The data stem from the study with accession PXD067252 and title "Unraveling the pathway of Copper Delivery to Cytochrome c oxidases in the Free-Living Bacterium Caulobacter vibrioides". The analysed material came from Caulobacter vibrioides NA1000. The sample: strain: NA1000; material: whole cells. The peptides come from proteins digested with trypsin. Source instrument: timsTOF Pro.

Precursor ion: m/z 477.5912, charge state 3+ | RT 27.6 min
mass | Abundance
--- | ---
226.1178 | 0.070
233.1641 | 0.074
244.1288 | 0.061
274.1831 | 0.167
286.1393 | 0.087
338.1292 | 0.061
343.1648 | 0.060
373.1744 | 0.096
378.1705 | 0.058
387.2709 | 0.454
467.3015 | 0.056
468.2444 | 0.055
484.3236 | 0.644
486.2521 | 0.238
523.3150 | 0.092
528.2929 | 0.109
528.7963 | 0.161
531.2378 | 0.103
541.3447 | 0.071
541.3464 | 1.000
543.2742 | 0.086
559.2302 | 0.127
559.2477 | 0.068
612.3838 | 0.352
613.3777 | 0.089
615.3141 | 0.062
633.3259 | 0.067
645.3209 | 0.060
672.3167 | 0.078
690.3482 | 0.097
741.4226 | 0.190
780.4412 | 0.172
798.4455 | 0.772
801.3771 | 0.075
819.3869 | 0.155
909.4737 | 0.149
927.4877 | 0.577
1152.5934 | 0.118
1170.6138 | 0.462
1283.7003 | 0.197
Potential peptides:
1. FLDKEGEAGPIVR, probability 99%
Modifications: none
Elemental formula: C64H103N17O20
Calculated monoisotopic mass: 1429.7565 Da
Precursor mass error: -3.3 ppm
Share of listed intensity explained: 84%
Cleavages seen: 11 of 12
Protein's organism: Caulobacter vibrioides
Residues the ladder does not order: V12-R13
Annotation:
internal AGP	226.1178
a2	233.1641
b4-NH3++	244.1288
y2	274.1831
internal DKE	373.1744
y3	387.2709
y4-NH3	467.3015
y4	484.3236
internal LDKE	486.2521
y10++	528.2929
y5	541.3464
y6	612.3838
b5-H2O	615.3141
b5	633.3259
b6	690.3482
y7	741.4226
y8-H2O	780.4412
y8	798.4455
b7-H2O	801.3771
b7	819.3869
y9-H2O	909.4737
y9	927.4877
y11-H2O	1152.5934
y11	1170.6138
y12	1283.7003